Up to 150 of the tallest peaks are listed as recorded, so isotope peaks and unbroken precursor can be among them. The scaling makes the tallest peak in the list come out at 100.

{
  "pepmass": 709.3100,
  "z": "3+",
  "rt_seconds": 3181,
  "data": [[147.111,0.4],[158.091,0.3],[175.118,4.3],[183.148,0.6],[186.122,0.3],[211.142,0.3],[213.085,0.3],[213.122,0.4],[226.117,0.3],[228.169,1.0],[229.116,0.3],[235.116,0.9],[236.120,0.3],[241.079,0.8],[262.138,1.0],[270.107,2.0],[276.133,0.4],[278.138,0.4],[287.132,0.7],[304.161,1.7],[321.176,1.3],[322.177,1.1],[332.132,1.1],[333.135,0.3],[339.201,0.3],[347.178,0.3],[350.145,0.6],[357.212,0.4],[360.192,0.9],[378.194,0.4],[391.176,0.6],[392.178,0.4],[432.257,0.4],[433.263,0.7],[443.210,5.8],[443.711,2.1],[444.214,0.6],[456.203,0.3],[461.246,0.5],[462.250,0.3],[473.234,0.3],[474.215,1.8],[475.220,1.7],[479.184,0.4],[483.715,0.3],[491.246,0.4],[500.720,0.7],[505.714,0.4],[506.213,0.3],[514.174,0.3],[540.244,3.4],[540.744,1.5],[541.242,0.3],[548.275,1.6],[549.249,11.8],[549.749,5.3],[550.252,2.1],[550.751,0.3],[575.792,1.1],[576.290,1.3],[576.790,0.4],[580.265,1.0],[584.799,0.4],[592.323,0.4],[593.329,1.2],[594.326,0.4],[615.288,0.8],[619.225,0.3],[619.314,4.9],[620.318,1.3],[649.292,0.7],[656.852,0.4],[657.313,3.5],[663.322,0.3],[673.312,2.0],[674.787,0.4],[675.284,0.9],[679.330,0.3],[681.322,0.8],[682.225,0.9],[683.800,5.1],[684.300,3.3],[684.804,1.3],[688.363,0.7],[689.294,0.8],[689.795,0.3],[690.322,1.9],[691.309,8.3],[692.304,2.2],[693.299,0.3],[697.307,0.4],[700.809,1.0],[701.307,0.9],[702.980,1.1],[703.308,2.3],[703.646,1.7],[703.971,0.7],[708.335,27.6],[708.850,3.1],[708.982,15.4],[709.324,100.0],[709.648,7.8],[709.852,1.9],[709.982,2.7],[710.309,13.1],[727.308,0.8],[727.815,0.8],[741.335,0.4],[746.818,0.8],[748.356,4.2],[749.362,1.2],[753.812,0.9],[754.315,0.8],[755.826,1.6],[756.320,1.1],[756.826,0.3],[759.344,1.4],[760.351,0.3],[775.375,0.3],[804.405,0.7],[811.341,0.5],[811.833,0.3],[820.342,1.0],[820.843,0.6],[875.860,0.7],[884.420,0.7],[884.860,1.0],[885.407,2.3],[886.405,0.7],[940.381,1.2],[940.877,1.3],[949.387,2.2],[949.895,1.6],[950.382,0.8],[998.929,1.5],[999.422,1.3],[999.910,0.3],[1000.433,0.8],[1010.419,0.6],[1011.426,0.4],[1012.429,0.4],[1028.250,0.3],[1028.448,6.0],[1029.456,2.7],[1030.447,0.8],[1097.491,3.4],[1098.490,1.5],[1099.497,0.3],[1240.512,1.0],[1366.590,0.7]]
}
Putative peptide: KVEEEGSPGDPDHEASTQGR at M+1 [very likely, 90%]
Modified residues: none; Neutral mass: 2124.908 Da (M+1 peak)
Marked peaks: y1 175.118, y3 360.192, y4 461.246, y5 548.275, y6 619.314, y7 748.356, y8 885.407, y8++ 443.210, y9++ 500.720, y10 1097.491, y10++ 549.249, y13 1366.590, y13++ 683.800, y14++ 727.308, y15++ 755.826, y16++ 820.342, y17++ 884.860, y18++ 949.387, y19++ 998.929, b2 228.169, b3 357.212, b5 615.288, b7 759.344, b10 1028.448, b12 1240.512, b13++ 689.294, b14++ 753.812, y1-NH3 158.091, y10-H2O++ 540.244, y13-H2O++ 674.787, y13-NH3++ 675.284, y15-H2O++ 746.818, y16-H2O++ 811.341, y16-NH3++ 811.833, y17-H2O++ 875.860, y18-H2O++ 940.381, b2-NH3 211.142, b3-H2O 339.201, b4-NH3++ 235.116, b7-H2O 741.335, b10-H2O 1010.419, b10-H2O++ 505.714, precursor-H2O+++ 702.980, precursor-NH3+++ 703.308, precursor+++ 708.982, int(DP) 213.085, int(VE) 229.116, int(PGD) 270.107, int(TQG) 287.132, int(PDH) 350.145, int(PDHE) 479.184, y8++ M+1 443.711, y8++ M+2 444.214, y4 M+1 462.250, b10-H2O++ M+1 506.213, y10-H2O++ M+1 540.744, y10-H2O++ M+2 541.242, y10++ M+1 549.749, y10++ M+2 550.252, y10++ M+3 550.751, y6 M+1 620.318, y13++ M+1 684.300, y13++ M+2 684.804, b13++ M+1 689.795, precursor-NH3+++ M+1 703.646, y14++ M+1 727.815, y7 M+1 749.362, b14++ M+1 754.315, b7 M+1 760.351, y16++ M+1 820.843, y8 M+1 886.405, y18-H2O++ M+1 940.877, y18++ M+1 949.895, y19++ M+1 999.422, b10-H2O M+1 1011.426, b10-H2O M+2 1012.429, b10 M+1 1029.456, y10 M+1 1098.490, y10 M+2 1099.497

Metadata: Organism(s): Homo sapiens. Ion dissociation was performed by HCD.